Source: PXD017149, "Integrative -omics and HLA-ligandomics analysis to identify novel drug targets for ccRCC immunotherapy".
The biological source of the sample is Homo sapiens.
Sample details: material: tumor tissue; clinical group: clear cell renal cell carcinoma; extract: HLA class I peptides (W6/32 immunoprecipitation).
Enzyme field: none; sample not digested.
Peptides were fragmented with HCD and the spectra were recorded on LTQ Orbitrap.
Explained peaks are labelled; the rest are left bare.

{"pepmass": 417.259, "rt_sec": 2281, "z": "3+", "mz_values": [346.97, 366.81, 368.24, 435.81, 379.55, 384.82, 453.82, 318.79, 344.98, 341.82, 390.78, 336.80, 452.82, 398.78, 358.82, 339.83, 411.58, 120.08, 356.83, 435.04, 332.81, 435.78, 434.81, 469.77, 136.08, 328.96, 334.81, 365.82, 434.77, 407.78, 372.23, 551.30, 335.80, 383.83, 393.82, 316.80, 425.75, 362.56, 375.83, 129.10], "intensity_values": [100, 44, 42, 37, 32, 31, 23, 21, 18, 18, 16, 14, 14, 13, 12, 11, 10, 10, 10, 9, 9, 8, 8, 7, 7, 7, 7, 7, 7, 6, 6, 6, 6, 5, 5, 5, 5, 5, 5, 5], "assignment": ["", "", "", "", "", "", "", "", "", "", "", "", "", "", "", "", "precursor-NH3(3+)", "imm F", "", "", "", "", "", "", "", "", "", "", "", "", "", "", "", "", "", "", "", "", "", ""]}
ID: RRKFLNLRF, 60%